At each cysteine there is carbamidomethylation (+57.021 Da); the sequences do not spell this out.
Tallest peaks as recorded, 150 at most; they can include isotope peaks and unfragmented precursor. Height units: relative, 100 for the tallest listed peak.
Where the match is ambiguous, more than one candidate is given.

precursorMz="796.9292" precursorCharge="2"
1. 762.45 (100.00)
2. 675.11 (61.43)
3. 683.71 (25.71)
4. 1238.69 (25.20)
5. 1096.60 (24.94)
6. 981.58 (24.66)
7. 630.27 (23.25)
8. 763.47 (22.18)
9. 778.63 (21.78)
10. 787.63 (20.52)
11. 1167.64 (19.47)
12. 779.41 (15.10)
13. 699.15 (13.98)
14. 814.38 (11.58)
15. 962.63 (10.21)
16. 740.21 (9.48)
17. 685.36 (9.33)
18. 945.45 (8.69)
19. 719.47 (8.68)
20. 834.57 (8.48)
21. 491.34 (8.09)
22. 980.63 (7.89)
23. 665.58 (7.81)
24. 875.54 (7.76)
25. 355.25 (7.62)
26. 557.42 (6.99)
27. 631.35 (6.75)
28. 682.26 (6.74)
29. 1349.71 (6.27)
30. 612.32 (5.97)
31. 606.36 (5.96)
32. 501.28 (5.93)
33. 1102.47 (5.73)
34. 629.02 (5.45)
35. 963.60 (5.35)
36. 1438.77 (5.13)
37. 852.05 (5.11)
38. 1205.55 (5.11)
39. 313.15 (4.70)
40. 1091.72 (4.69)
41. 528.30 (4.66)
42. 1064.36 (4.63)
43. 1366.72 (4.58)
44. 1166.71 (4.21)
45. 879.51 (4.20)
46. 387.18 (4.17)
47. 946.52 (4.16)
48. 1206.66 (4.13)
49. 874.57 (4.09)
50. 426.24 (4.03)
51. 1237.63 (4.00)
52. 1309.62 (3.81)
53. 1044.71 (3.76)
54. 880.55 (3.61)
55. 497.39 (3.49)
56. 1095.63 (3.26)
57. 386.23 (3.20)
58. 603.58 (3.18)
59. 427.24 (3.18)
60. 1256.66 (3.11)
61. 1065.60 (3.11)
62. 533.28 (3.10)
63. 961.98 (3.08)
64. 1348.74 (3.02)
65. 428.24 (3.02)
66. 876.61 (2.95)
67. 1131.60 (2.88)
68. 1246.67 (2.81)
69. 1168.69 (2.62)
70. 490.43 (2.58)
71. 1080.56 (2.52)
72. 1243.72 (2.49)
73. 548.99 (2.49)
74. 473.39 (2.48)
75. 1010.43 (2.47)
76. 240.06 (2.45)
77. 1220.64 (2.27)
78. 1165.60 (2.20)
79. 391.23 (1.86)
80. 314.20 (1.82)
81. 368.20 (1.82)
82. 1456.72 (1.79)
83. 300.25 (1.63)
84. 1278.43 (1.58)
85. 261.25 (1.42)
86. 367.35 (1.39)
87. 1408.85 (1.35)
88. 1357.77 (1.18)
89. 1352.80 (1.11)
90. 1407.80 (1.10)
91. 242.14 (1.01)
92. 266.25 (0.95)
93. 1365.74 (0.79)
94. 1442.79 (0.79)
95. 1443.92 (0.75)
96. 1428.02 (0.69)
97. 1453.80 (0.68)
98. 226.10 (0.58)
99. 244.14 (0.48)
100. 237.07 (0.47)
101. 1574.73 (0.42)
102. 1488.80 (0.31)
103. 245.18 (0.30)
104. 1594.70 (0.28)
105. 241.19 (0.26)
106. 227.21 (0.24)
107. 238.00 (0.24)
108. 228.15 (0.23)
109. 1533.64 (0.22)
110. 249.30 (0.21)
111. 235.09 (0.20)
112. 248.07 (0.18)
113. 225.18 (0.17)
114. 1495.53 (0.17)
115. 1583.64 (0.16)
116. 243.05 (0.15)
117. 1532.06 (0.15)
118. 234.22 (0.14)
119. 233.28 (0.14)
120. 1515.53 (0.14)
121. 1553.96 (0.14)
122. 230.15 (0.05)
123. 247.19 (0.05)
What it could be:
* LIQAADFDIDK[Label:13C(6)15N(2)]AEK[Label:13C(6)15N(2)]: 99%
Chemical formula: C58[13C]12H113N13[15N]4O24 | Monoisotopic mass: 1591.8428 Da | Cleavages seen: 10 of 13 | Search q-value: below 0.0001 | Organism: Staphylococcus aureus
Matched peaks: 426.24 b4, 473.39 y4-18, 491.34 y4, 497.39 b5, 548.99 y9^2, 606.36 y5, 612.32 b6, 675.11 y12-18^2, 683.71 y12^2, 719.47 y6, 834.57 y7, 874.57 b8, 981.58 y8, 1096.60 y9, 1102.47 b10, 1167.64 y10, 1168.69 y10 iso1, 1238.69 y11 or b11, 1309.62 b12, 1348.74 y12-18, 1349.71 y12-17, 1366.72 y12, 1438.77 b13

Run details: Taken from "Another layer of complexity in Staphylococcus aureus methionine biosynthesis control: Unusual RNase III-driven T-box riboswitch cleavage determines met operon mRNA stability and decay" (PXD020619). Species: Staphylococcus aureus subsp. aureus str. Newman. Experimental condition: strain: Newman; material: cells; medium: chemically defined medium without methionine; treatment: methionine addition after methionine deprivation; dose: 10 mM methionine. Protease used: trypsin. MS2 resolution: low (0.5 m/z tolerance).